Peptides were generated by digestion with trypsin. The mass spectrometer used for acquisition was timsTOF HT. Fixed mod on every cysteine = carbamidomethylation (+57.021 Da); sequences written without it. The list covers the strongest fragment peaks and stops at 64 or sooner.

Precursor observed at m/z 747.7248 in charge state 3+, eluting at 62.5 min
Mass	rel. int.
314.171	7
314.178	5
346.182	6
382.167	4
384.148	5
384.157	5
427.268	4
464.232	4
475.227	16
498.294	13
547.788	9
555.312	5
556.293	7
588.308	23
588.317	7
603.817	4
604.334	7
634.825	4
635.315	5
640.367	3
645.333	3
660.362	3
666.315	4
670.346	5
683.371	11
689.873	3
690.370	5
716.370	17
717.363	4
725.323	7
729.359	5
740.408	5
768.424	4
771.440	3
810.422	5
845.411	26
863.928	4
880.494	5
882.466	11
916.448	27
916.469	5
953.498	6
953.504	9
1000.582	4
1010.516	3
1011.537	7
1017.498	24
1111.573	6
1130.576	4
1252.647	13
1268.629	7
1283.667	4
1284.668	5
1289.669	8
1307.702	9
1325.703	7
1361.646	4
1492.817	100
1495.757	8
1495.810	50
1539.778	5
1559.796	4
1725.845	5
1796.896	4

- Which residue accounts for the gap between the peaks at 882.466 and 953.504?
  Difference 71.038, in line with alanine (A) (residue mass 71.037).

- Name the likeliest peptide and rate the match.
  1) IAELAGQQAAGTLTAEQLENGR (firm)

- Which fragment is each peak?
  y3 346.18 | y4 475.23 | y5 588.31 | y6 716.37 | y7 845.41 | y8 916.45 | y9 1017.50 | y10 1130.58 | b3 314.17 | b5 498.29 | b6 555.31 | b7 683.37 | b9 882.47 | b10 953.50 | b11 1010.52 | b12 1111.57 | b14 1325.70 | y17-H2O 1725.85 | y17-NH3(2+) 863.93 | y18-H2O 1796.90 | b14-H2O 1307.70